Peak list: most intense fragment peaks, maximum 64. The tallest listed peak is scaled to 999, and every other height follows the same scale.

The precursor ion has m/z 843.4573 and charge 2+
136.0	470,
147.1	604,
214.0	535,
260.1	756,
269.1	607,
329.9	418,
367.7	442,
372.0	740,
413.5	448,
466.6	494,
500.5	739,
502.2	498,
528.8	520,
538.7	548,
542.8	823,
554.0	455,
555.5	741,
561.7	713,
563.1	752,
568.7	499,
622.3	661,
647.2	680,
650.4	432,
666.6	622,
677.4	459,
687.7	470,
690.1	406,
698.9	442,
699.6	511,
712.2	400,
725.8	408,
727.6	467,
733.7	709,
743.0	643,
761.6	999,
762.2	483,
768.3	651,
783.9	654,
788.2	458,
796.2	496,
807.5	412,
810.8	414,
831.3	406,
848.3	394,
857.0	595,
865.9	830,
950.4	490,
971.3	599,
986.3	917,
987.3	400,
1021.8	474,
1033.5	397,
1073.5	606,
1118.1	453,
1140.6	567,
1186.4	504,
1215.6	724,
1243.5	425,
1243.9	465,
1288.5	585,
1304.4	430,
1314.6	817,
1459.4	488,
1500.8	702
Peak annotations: 1314.6 is y12 | 260.1 is y2 | 372.0 is b4 | 1500.8 is y14 | 622.3 is y11++ | 1073.5 is y9 | 147.1 is y1 | 1186.4 is y10 | 502.2 is y4 | 1243.5 is y11 | 831.3 is y7
First choice: GKDAAGLNQELSELLK (99%)
Theoretical neutral mass: 1684.8996 Da; Precursor error: +0.3 ppm; Matched intensity: 19%; Cleavages seen: 9 of 15; Protein: Large ribosomal subunit protein uL29 (rpmC, Q0K627); Protein positions: 8-23; Species: Cupriavidus necator; Neutral mass: 1684.900 Da; Residues the ladder does not order: G1-K2, D3-A4, N8-Q9, E10-S12, E13-L14

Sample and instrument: In terms of species, the sample is from Cupriavidus necator H16. Cupriavidus necator was grown in bioreactors on different H2:CO2 gas ratios (1:1, 3:1, 8:1) to study single cell protein and PHB production. Cell pellets were sampled on days 0, 1 and 7 for label-free proteomics to compare protein expression across gas ratios and time. The sample: strain: H16 (ATCC 17699); material: cell pellet; medium: defined minimal medium DSM 55 modified. The peptides result from digestion with trypsin. Measured on Orbitrap Fusion Lumos. MS2 resolution: low (0.5 m/z tolerance).